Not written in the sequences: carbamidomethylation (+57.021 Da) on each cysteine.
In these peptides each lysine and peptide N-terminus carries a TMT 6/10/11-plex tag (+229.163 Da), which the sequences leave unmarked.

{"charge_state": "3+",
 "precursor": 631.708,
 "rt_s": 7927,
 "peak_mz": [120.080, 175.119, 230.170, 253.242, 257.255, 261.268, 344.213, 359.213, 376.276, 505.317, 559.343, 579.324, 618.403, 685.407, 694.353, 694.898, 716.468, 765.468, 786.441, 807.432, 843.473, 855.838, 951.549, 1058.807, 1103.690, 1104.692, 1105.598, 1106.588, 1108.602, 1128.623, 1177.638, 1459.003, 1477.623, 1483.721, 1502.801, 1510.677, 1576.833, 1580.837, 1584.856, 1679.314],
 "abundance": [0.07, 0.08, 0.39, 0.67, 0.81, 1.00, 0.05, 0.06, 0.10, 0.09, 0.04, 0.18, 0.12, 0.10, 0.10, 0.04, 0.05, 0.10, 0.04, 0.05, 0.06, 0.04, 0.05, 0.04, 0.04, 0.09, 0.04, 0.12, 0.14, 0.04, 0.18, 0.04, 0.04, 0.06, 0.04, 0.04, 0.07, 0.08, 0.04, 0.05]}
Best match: EKPEWFLEK
Conf.: 99%
Formula: C82[13C]12H144N15[15N]3O22
Explained intensity: 23%
Backbone bonds with an ion: 7 of 8
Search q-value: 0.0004
Assigned peaks:
y1 376.28
y2 505.32
y3 618.40
y4 765.47
y5 951.55
y7 1177.64
b1 359.21
b2 716.47
b7 2+ 694.90
Imm-F 120.08
cleaved tag 230.17

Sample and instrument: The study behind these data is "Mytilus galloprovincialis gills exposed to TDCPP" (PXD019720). Taxonomy: Mytilus galloprovincialis. Sample conditions: run type: fraction series; material: gills; mixed conditions: control, solvent control (acetone) and TDCPP 10 µg/L at 7 and 28 days; extract: high pH reversed-phase peptide fraction; fraction: fraction 5. Enzyme: trypsin. Acquisition was done on LTQ Orbitrap Elite.